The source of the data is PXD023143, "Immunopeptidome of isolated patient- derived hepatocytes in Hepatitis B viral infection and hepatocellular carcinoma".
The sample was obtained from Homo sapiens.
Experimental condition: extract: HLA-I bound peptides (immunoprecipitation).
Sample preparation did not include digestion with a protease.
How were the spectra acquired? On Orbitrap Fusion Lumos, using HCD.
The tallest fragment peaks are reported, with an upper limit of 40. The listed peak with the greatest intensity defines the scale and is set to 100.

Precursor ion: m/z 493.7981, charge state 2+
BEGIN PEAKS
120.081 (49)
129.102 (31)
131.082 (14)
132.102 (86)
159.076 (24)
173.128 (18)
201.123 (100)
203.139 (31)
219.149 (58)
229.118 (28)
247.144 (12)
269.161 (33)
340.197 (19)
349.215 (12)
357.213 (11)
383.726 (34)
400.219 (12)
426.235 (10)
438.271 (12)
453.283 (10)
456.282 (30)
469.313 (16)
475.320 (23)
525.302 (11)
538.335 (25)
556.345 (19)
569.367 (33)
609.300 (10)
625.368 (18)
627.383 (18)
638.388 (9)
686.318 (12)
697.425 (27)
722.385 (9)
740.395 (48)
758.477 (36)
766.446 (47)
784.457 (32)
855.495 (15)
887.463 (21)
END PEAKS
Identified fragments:
y1	132.102
y2	203.139
y7	758.477
b2	229.118
b3	357.213
b4	456.282
b5	569.367
b6	697.425
b6^2	349.215
b7	784.457
b8	855.495
y4-H2O	400.219
b4-H2O	438.271
b7-H2O	766.446
b7-H2O^2	383.726
a2	201.123
int. SA-CO	131.082
int. SA	159.076
int. KVLQ	469.313
Call: DIKVLQSAL
Chance of being right: 99%
Modified residues: none; Molecular formula: C44H79N11O14; Error: +0.9 ppm; Matched intensity: 56%; Protein's organism: Homo sapiens; Residues whose order the peaks leave open: D1-I2
Probably co-isolated: VFDTAIAHL [z=2] - b2 247.144, y2 269.161, y3 340.197, y4 453.283, y6 625.368, y7 740.395, y8 887.463